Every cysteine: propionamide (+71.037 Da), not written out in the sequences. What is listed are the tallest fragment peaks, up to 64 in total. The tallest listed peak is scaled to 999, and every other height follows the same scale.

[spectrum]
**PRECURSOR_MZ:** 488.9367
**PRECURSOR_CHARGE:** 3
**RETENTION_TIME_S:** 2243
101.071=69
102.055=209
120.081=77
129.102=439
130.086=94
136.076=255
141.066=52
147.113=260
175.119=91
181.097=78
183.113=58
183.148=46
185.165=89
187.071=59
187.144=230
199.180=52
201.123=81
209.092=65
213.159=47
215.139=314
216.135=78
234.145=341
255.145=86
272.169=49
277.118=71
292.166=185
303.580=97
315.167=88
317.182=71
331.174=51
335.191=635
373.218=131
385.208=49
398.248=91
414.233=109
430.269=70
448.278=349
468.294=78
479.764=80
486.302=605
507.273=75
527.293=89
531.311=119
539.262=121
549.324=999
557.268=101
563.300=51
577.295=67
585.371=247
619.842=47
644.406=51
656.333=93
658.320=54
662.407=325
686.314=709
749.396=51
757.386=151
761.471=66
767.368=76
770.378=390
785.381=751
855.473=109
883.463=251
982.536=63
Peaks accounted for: a(1) 102.055, y(1)-H2O 129.102, y(1)-NH3 130.086, immonium Y 136.076, y(1) 147.113, internal VI-CO 185.165, internal GE 187.071, internal IT-CO 187.144, b(2)-H2O 209.092, internal VI 213.159, internal IT 215.139, y(2)-H2O 216.135, y(2) 234.145, internal YK 292.166, internal KGE 315.167, y(3)-H2O 317.182, y(3) 335.191, internal KGEV 414.233, y(4)-H2O 430.269, y(4) 448.278, y(5)-H2O 531.311, y(5) 549.324, b(5)-H2O 557.268, y(11) 2+ 619.842, y(6)-H2O 644.406, y(6) 662.407, b(6)-H2O 686.314, y(7) 761.471, b(7)-H2O 785.381
Putative peptide: EPYKGEVITLTSK
Conf.: 0.99
Other contenders: none
Mods: none; Monoisotopic mass: 1463.7872 Da; Share of listed intensity explained: 65%; Bond coverage: 8 of 12; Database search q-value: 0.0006; Source protein: Dihydropyrimidinase (DPYS, E1BFN6); Taxon: Bos taurus; Measured neutral mass: 1463.788 Da

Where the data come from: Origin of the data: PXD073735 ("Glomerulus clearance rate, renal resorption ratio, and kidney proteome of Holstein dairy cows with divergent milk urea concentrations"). Source species: Bos taurus. Sample details: strain: German Holstein; material: kidney cortex and medulla; medium: total mixed ration, 15% crude protein. The peptides come from proteins digested with trypsin. Spectra from Q Exactive HF.